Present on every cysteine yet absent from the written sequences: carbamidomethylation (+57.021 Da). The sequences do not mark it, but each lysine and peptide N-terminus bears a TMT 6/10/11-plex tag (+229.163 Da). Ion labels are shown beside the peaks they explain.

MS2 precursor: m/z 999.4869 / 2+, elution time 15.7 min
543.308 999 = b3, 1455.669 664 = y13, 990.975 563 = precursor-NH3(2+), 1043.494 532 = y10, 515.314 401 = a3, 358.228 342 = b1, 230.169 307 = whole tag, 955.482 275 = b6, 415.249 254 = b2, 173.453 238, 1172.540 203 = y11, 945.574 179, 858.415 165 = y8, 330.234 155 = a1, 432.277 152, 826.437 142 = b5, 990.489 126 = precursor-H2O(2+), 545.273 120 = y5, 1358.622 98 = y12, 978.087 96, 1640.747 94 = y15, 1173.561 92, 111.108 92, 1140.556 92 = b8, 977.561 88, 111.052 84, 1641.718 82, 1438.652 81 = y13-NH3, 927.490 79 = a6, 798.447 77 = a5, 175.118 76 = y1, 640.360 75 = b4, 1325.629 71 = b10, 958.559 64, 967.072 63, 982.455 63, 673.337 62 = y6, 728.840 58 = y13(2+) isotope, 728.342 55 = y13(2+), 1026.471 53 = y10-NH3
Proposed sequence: QGQPWEGQGQQGQQGR - very high
Modified residues: only the fixed ones; Molecular formula: C80[13C]4H129N28[15N]O28

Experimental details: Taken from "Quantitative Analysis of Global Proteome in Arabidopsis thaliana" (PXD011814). The sample analysed here came from Arabidopsis thaliana. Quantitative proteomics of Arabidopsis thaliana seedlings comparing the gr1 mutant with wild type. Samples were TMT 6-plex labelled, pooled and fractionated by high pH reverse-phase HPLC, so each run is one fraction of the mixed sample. Peptides were produced with trypsin as the protease. MS2 spectra: HCD, acquired on Q Exactive.